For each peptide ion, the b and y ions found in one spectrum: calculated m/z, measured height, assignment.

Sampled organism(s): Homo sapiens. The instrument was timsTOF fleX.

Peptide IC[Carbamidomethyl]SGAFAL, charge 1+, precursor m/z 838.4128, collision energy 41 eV
274.122=69 [b2+],418.175=100 [b4+],489.213=74 [b5+],565.298=31 [y6+],636.281=63 [b6+],707.318=66 [b7+]
725.329=60 [y7+]

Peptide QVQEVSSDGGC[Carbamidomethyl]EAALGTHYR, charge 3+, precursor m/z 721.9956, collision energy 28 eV
338.182=55 [y2+],485.235=31 [b4+],576.289=38 [y4+],584.304=58 [b5+],617.785=7 [y11++],633.310=33 [y5+]
646.296=71 [y12++],671.336=23 [b6+],703.810=52 [y13++],746.394=98 [y6+],747.326=100 [y14++],790.842=62 [y15++]
840.376=76 [y16++],873.395=33 [b8+],888.469=9 [y8+],904.897=46 [y17++],968.926=49 [y18++],1018.461=48 [y19++]

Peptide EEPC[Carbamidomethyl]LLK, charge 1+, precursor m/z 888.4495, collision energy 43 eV
373.281=33 [y3+],516.176=40 [b4+],629.260=100 [b5+],630.364=72 [y5+],742.344=41 [b6+],759.407=21 [y6+]

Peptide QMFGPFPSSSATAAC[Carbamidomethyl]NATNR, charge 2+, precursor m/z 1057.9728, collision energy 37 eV
708.317=66 [b6+],805.370=28 [b7+],806.357=15 [y7+],1066.466=50 [b10+],1407.628=100 [y14+]

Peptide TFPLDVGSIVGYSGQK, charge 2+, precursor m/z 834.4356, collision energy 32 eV
332.193=17 [y3+],419.225=51 [y4+],459.260=27 [b4+],574.287=25 [b5+],582.288=49 [y5+],639.310=100 [y6+]
673.356=37 [b6+],730.377=30 [b7+],738.378=10 [y7+],817.409=35 [b8+],851.462=10 [y8+],930.493=5 [b9+]
938.494=69 [y9+],995.516=29 [y10+],1029.562=12 [b10+],1094.584=46 [y11+],1209.611=18 [y12+],1419.748=25 [y14+]

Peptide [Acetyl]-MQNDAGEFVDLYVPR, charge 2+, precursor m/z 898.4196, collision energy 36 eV
272.172=74 [y2+],302.117=47 [b2+],371.240=40 [y3+],416.160=17 [b3+],531.187=100 [b4+],534.303=69 [y4+]
602.224=43 [b5+],647.388=20 [y5+],659.245=81 [b6+],762.414=32 [y6+],788.288=64 [b7+],861.483=48 [y7+]
935.356=76 [b8+],1008.551=80 [y8+],1034.425=19 [b9+],1137.594=14 [y9+],1149.452=26 [b10+],1194.615=22 [y10+]
1262.536=30 [b11+],1265.652=61 [y11+],1380.679=29 [y12+],1425.599=27 [b12+],1494.722=25 [y13+]